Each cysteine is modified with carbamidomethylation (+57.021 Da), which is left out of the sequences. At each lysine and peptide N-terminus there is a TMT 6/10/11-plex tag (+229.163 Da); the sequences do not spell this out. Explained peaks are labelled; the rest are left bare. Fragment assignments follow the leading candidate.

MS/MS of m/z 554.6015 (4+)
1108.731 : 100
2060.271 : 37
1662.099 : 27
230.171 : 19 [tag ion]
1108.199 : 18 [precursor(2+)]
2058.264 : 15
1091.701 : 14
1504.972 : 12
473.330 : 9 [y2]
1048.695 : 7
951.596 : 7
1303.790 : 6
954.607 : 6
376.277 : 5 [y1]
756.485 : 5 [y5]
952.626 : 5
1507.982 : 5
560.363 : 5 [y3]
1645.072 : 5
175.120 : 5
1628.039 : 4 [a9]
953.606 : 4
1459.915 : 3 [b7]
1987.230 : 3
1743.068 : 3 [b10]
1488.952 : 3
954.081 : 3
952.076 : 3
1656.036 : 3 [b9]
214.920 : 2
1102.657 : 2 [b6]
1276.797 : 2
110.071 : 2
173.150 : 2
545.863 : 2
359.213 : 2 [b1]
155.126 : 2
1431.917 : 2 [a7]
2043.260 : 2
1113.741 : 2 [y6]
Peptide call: EVKASEKPVSPK
Assignment confidence: 90%
Runners-up: none in contention
Mods: only the fixed ones; Precursor error: +0.5 ppm; Explained intensity: 23%; Bond coverage: 6 of 11; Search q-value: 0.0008; Measured neutral mass: 2214.377 Da

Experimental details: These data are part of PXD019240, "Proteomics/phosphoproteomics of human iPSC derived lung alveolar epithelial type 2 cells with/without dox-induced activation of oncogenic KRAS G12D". The sample material stems from Homo sapiens. Sample details: strain: iPSC line with NKX2-1 GFP and SFTPC tdTomato reporters; material: iPSC-derived alveolar epithelial type 2 cells; genotype: doxycycline-inducible KRAS G12D in AAVS1; extract: whole proteome; tmt mix: doxycycline vs vehicle. Proteolytic enzyme: trypsin. Note that the instrument was Q Exactive HF-X. Where isotope peaks gave a fragment's charge, it was converted to its singly charged m/z.